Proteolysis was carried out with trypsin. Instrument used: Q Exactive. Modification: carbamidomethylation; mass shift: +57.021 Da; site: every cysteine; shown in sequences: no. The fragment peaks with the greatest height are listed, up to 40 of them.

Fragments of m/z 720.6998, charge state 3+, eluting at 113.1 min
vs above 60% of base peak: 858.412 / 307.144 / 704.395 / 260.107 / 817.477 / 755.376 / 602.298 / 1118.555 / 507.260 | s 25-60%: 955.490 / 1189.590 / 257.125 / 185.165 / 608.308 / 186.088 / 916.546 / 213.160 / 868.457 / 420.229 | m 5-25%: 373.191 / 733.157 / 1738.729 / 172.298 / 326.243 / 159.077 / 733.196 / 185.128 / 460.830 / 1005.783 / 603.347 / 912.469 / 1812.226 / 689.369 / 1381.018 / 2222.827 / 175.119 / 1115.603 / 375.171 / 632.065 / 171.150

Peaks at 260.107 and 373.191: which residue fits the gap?
Observed difference: 113.084. Matching residue: leucine or isoleucine (L/I). Residue mass: 113.084.

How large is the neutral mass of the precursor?
With 1.00728 as the proton mass, (m/z − 1.00728) × 3 = 2159.078 Da.

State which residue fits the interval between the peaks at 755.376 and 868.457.
Gap 113.081: leucine or isoleucine (L/I), residue mass 113.084.

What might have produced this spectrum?
VCITGAAGQIAYSLFTSICK
Posterior probability: 99%
Other contenders: none found

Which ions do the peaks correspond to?
159.077: internal TG | 185.128: internal IA | 186.088: internal GQ | 257.125: internal AGQ | 260.107: b_2 | 307.144: y_2 | 373.191: b_3 | 375.171: internal CIT | 420.229: y_3 | 507.260: y_4 | 602.298: b_6 | 608.308: y_5 | 755.376: y_6 | 858.412: b_9 | 868.457: y_7 | 955.490: y_8 | 1118.555: y_9 | 1189.590: y_10

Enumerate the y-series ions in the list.
y2, y3, y4, y5, y6, y7, y8, y9 and y10.